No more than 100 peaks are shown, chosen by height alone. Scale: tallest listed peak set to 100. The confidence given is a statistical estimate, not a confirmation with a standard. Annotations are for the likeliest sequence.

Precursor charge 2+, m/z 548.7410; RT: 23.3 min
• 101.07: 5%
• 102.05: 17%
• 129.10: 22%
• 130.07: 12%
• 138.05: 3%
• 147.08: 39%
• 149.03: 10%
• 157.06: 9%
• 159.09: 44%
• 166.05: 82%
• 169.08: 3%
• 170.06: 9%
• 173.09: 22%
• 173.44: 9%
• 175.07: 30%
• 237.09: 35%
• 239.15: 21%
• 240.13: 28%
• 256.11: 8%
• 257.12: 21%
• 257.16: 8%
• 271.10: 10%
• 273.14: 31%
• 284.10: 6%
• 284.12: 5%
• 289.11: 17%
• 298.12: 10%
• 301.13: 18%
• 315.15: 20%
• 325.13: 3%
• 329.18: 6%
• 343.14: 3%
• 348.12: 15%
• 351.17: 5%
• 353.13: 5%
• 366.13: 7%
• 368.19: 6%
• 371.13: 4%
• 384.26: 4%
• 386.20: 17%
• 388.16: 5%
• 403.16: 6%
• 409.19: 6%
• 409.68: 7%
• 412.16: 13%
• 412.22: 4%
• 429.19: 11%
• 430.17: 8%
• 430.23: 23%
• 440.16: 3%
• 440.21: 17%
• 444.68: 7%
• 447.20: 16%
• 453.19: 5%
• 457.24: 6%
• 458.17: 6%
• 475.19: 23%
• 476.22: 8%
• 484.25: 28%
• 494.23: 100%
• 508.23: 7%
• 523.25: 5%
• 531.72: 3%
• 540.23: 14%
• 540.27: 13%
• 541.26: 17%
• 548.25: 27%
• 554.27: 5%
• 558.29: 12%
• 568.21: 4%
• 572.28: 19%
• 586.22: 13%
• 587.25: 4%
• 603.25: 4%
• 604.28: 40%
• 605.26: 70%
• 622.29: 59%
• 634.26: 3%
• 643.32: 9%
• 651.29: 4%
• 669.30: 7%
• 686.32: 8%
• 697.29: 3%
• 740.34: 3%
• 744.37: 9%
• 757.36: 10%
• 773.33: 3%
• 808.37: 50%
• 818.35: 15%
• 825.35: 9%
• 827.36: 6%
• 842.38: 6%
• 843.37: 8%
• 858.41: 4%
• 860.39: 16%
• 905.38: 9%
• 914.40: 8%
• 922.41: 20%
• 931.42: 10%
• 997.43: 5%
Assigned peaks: 101.07: Q immonium; 102.05: E immonium; 147.08: a2; 157.06: b2-H2O; 159.09: W immonium; 166.05: y1; 173.09: y2-CH4SO; 175.07: b2; 237.09: y2; 257.16: int(QK); 271.10: b3-H2O; 273.14: int(NW-CO); 289.11: b3; 301.13: int(NW); 315.15: int(WQ); 329.18: int(KEA); 348.12: y3-H2O; 366.13: y3; 368.19: int(QKE-H2O); 386.20: int(QKE); 388.16: int(SNW); 429.19: int(NWQ); 430.23: y4-CH4SO; 447.20: a4; 453.19: y7-NH3^2; 457.24: int(QKEA); 458.17: b4-NH3; 475.19: b4; 476.22: y4-H2O; 494.23: y4; 540.23: parent-NH3^2; 558.29: y5-CH4SO; 572.28: int(WQKE); 586.22: b5-NH3; 603.25: b5; 604.28: y5-H2O; 605.26: y5-NH3; 622.29: y5; 744.37: y6-CH4SO; 808.37: y6; 842.38: b7-H2O; 843.37: b7-NH3; 858.41: y7-CH4SO; 860.39: b7; 905.38: y7-NH3; 914.40: b8-NH3; 922.41: y7; 931.42: b8
Top hit: SSNWQKEAM(+15.99) - 0.99
Elemental formula: C45H69N13O17S | Precursor error: +1.8 ppm | Taxon: Homo sapiens

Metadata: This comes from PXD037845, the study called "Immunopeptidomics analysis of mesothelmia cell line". Origin (species): Homo sapiens. There was no protease digestion in this experiment. MS/MS acquired on Orbitrap Fusion.